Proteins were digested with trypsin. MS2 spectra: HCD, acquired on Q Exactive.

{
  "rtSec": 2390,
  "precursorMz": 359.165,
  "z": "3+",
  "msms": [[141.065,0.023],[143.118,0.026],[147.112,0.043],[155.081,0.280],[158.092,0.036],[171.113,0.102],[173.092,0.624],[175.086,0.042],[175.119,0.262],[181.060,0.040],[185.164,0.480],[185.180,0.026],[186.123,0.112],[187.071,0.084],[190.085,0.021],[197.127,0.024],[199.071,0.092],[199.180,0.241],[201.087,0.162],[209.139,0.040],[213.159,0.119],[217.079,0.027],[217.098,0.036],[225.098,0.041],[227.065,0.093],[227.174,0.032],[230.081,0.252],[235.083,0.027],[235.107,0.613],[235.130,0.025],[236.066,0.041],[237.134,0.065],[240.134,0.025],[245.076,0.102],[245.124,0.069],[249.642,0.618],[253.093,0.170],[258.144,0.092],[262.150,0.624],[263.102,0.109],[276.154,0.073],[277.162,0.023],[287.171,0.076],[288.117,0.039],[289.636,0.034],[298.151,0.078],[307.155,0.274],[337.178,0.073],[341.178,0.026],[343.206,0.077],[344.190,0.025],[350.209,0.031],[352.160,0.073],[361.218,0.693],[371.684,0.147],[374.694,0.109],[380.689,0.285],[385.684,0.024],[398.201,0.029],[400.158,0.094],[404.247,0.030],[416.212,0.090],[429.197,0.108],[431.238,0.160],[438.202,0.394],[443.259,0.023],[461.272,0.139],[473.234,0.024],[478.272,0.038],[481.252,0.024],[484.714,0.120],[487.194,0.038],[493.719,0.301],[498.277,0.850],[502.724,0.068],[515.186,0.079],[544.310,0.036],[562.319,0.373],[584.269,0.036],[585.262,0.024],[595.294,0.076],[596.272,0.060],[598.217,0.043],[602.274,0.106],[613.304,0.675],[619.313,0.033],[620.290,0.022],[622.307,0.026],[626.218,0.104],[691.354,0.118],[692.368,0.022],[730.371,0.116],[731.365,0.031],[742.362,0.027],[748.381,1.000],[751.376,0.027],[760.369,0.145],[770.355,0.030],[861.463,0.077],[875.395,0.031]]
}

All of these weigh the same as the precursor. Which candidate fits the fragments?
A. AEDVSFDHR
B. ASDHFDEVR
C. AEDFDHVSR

The answer is C, AEDFDHVSR.

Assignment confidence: near certain, 99%
Labelled peaks: y1-NH3 = 158.092, a2 = 173.092, y1 = 175.119, b2 = 201.087, HV-CO internal = 209.139, ED-CO internal = 217.079, DH-CO internal = 225.098, ED-H2O internal = 227.065, DF-CO internal = 235.107, HV internal = 237.134, ED internal = 245.076, y2-NH3 = 245.124, y4^2 = 249.642, DH internal = 253.093, y2 = 262.150, DF internal = 263.102, a3 = 288.117, y5-H2O^2 = 298.151, y5^2 = 307.155, y3-H2O = 343.206, y3-NH3 = 344.190, DHV internal = 352.160, y3 = 361.218, y6-H2O^2 = 371.684, y6^2 = 380.689, FDH internal = 400.158, y7-H2O^2 = 429.197, y7^2 = 438.202, y4-NH3 = 481.252, y8-H2O^2 = 493.719, y4 = 498.277, y8^2 = 502.724, DFDH internal = 515.186, y5-H2O = 595.294, y5-NH3 = 596.272, y5 = 613.304, y6-H2O = 742.362, y6 = 760.369, y7 = 875.395
Likely co-fragmented peptide: VLLGETGKEK [z=3] - y1 = 147.112, b2 = 213.159, y2 = 276.154, y3 = 404.247, y4 = 461.272, y5 = 562.319, y7 = 748.381, y8 = 861.463